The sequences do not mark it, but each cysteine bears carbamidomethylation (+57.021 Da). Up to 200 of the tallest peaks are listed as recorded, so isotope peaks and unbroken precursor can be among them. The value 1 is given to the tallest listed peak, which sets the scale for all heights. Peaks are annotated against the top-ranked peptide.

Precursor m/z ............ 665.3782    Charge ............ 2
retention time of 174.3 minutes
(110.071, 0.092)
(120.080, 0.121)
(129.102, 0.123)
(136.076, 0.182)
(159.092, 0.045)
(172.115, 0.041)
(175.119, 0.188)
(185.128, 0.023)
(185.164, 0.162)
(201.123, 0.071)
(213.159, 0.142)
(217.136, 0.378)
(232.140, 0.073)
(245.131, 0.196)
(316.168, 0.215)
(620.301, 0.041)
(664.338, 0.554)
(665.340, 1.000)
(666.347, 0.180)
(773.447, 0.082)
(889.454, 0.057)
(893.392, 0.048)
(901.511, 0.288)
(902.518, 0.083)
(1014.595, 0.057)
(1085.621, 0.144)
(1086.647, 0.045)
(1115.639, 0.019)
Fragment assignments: 175.119 = y1 +R, 232.140 = y2 +G, 773.447 = y7, 901.511 = y9 +GA, 1014.595 = y10 +L, 1085.621 = y11 +A, 245.131 = b2 +MI, 316.168 = b3 +A, 217.136 = a2, 185.128 = internal-IA, 185.164 = internal-VL-CO, 201.123 = internal-TV, 213.159 = internal-VL, 902.518 = y9+i
Proposed sequence: MIALGADTVLIGR [secure, 99%]
Elemental formula: C58H104N16O17S; Precursor mass error: -5.1 ppm; Share of listed intensity explained: 45%; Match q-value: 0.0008; Source protein: L-lactate dehydrogenase (lldD, Q88DT3); Protein positions: 318-330; Species: Pseudomonas putida; Precursor neutral mass: 1328.742 Da; Order not shown by the fragments: M1-I2, G5-A6, D7-I11

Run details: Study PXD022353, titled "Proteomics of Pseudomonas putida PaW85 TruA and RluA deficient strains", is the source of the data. The specimen is from Pseudomonas putida KT2440. Recorded for this sample: strain: PaW85 (KT2440 isogenic); material: whole cells; genotype: rluA deletion; medium: M9 glucose + casamino acids; time: mid-log phase. Peptides were generated by digestion with trypsin. The mass spectrometer was LTQ Orbitrap XL.